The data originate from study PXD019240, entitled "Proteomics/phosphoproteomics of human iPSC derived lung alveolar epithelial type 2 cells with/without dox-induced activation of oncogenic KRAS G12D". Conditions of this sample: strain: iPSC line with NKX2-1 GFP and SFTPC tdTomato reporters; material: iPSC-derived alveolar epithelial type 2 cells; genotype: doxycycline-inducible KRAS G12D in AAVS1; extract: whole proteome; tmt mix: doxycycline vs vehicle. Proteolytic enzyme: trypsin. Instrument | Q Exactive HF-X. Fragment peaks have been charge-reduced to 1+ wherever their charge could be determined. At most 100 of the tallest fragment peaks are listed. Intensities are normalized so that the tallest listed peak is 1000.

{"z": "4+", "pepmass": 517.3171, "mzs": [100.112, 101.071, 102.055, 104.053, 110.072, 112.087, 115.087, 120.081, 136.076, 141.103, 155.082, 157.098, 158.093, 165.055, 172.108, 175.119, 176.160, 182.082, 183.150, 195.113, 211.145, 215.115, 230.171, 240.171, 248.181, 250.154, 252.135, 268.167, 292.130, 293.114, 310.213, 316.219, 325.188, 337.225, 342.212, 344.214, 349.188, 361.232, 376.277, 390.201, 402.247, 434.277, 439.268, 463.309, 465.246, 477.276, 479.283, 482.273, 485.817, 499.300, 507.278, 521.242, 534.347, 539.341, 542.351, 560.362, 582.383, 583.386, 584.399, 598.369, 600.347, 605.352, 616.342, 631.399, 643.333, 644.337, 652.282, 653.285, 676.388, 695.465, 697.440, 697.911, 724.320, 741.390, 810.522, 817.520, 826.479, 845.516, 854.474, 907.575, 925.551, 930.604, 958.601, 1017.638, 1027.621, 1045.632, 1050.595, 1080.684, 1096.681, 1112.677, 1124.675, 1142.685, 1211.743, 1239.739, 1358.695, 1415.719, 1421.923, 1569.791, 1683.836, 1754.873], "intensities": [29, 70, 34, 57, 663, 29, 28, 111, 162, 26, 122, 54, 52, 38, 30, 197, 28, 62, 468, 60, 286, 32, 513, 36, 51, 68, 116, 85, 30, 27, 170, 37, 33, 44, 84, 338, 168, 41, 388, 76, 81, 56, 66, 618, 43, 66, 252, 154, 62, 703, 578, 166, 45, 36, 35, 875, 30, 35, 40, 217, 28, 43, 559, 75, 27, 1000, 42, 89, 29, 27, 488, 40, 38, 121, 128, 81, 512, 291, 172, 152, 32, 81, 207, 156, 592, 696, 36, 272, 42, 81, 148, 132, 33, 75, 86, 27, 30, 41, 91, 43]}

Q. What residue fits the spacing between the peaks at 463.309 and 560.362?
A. With a residue mass of 97.053, proline (P) matches the gap of 97.053.

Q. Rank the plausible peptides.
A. (+229.16)-EK(+229.16)ELSPPPGLPSK(+229.16)
Reliability: 99%
Lower-ranked matches: nothing close

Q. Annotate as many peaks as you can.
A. 376.277 is y(1), 463.309 is y(2), 560.362 is y(3), 337.225 is y(4)^2+, 845.516 is b(3), 958.601 is b(4), 1045.632 is b(5), 1142.685 is b(6), 1239.739 is b(7), 542.351 is y(3)-H2O, 1027.621 is b(5)-H2O, 1124.675 is b(6)-H2O, 817.520 is a(3), 930.604 is a(4), 1017.638 is a(5), 1211.743 is a(7), 252.135 is internal PPG, 268.167 is internal PGL, 349.188 is internal PPPG, 102.055 is imm. E, 230.171 is cleaved tag

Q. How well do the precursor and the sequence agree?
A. m/z calculated: 517.3171. Resulting error: +0.1 ppm.